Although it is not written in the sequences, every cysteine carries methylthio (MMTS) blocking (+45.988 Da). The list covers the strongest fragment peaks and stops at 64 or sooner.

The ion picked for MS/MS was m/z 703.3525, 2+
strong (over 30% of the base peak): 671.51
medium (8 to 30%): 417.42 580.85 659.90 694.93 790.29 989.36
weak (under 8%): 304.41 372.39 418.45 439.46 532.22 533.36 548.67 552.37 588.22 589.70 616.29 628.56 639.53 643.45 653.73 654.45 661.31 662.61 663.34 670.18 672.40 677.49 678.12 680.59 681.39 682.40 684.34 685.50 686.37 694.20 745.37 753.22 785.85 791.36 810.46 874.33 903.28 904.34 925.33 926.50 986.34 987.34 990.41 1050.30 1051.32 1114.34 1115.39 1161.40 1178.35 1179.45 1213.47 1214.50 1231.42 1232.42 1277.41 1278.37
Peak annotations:
417.42,y3 +LER
532.22,y4 +D
661.31,y5 +E
790.29,y6 +E
903.28,y7 +I
1050.30,y8 +M[Oxidation]
1178.35,y9 +Q
589.70,y9++
1277.41,y10 +V
616.29,b5
874.33,b7 +EE
989.36,b8 +D
1231.42,b10 +LE
1161.40,y9-NH3
580.85,y9-H2O++
1213.47,b10-H2O
418.45,y3 iso1
533.36,y4 iso1
791.36,y6 iso1
904.34,y7 iso1
990.41,b8 iso1
1051.32,y8 iso1
1179.45,y9 iso1
1232.42,b10 iso1
1278.37,y10 iso1
Leading candidate: KVQM[Oxidation]IEEDLER (prob. 99%)
Mods: oxidation on M4 | Formula: C58H100N16O22S | Explained intensity: 36% | Order taken from the database: L9-E10

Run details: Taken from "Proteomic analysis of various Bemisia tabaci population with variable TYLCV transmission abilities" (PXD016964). The analysed material came from Bemisia tabaci. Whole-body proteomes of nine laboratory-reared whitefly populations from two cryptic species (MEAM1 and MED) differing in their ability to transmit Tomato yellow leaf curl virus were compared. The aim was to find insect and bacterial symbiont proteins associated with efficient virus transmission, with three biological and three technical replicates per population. The sample: material: whole adult insects; medium: cotton seedlings. Protease used: trypsin. Spectra from LTQ Orbitrap Velos. Low-resolution MS/MS; allow 0.5 m/z on fragment masses.